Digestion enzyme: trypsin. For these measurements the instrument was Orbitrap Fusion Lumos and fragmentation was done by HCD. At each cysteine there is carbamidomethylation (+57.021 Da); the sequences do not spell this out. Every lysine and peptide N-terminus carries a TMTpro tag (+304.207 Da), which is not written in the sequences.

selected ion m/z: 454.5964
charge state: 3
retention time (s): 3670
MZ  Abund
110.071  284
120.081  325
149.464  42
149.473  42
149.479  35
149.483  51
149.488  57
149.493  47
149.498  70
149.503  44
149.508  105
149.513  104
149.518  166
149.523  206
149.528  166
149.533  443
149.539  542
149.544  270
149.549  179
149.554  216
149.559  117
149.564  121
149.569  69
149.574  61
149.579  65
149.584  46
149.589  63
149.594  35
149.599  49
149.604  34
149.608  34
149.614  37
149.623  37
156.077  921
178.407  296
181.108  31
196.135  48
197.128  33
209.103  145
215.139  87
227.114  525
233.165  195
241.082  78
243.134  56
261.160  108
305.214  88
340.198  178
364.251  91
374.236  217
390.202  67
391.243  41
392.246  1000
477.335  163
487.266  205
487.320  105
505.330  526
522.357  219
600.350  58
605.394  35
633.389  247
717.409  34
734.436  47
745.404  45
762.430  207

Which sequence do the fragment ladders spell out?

Converting the precursor at m/z 454.5964 (3+) to neutral mass gives 1360.767 Da.

y series, C-terminal residue first, counted from water plus a proton (19.018):
y1 156.077: +137.059 = H
y2 227.114: +71.037 = A
y3 340.198: +113.084 = L/I
y4 487.266: +147.068 = F
y5 600.350: +113.084 = L/I
From the last y ion to the intact peptide (MH+): 761.42 = a gap (residues unknown)

Start at 1.007 (a proton) and follow the b series from the N-terminus:
b1 392.246: +391.239 = S with the terminal +304.21
b2 505.330: +113.084 = L/I
b3 633.389: +128.059 = Q
b4 762.430: +129.041 = E

Peptide match SLQELFLAH; calc. mass 1360.768 Da. Telling L from I takes more than these masses.

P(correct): 99%
Fragment ions: b1 392.25 | y1 156.08 | b2 505.33 | y2 227.11 | imm. F 120.08 | imm. H 110.07 | b3 633.39 | b4 762.43 | y4 487.27 | internal LF-CO 233.17 | y3 340.20 | a2 477.34 | y2-H2O 209.10 | internal LF 261.16 | b2-H2O 487.32 | a1 364.25 | cleaved tag 305.21 | internal EL-CO 215.14 | internal ELF 390.20 | y5 600.35 | internal EL 243.13 | a4 734.44 | b4-NH3 745.40 | a3 605.39